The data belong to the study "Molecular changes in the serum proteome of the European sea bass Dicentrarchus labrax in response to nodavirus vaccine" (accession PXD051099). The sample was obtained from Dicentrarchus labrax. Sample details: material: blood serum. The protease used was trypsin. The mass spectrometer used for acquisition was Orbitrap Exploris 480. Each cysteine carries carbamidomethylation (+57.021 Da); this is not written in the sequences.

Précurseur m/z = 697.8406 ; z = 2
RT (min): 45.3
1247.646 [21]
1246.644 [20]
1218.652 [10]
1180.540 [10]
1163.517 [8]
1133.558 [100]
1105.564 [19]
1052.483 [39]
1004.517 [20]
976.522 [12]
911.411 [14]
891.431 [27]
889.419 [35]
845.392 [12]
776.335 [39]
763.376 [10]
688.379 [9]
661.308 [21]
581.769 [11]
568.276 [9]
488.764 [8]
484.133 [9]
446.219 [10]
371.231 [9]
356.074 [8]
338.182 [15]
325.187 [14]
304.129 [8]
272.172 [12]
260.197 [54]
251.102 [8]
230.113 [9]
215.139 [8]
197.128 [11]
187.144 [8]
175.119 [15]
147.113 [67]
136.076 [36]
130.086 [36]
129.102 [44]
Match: LTQYIDSNGMPR, 0.99
Modified residues: none; Elemental formula: C59H95N17O20S; Calculated mass: 1393.6660 Da; Error: +0.5 ppm; Share of listed intensity explained: 32%; Backbone bonds with an ion: 7 of 11; Protein match: calcium/calmodulin-dependent protein kinase (camk2d1, A0A8C4HNH2); Precursor neutral mass: 1393.667 Da; Order taken from the database: L1-T2, S7-M10
Peak annotations:
136.076	immonium Y
175.119	y1
187.144	a2
197.128	b2-H2O
215.139	b2
272.172	y2
325.187	b3-H2O
581.769	y10-H2O²⁺
661.308	y6
776.335	y7
889.419	y8
1052.483	y9
1163.517	y10-NH3
1180.540	y10